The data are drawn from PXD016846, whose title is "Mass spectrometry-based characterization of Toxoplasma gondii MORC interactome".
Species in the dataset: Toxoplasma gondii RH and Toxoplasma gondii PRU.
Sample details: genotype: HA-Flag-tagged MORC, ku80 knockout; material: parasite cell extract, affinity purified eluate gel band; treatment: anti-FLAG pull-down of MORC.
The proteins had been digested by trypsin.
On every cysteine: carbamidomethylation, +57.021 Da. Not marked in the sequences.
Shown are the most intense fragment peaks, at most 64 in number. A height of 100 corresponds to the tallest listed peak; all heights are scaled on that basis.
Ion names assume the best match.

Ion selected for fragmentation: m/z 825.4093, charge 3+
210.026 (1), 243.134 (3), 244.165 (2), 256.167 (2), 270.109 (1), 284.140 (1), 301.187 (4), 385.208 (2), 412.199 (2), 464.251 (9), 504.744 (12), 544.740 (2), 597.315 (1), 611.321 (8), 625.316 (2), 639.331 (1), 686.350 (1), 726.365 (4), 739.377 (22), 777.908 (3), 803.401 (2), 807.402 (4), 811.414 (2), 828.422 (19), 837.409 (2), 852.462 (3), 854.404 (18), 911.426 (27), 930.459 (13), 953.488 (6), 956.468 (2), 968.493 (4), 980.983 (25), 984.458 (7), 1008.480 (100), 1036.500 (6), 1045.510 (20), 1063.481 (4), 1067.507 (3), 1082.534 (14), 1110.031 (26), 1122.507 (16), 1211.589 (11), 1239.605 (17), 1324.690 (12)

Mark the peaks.
y2 +PK (244.17); y3 +G (301.19); y4 +Y (464.25); y5 +F (611.32); y7 +GA (739.38); y8 +D (854.40); y9 +G (911.43); y10 +P (1008.48); y10++ (504.74); y17++ (930.46); y18++ +T (980.98); y19++ +E (1045.51); y20++ +E (1110.03); b3 +AAL (256.17); b4 +E (385.21); b8 (828.42); b11 +PWQ (1239.61); y19-H2O++ (1036.50); int(LE) (243.13); int(PGD) (270.11); int(PW) (284.14); int(PWQ) (412.20)

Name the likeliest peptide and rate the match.
1. AALEETGRPWQLNPGDGAFYGPK (0.99)

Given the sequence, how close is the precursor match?
Calculated m/z 825.4082 implies an error of +1.4 ppm.

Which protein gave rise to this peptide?
threonine--tRNA ligase (BN1205_007520, B9Q2S1, Toxoplasma gondii), residues 596 to 618.

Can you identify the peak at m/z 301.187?
What appears at m/z 301.187 is y3, namely the last 3 residues (GPK), charge 1+.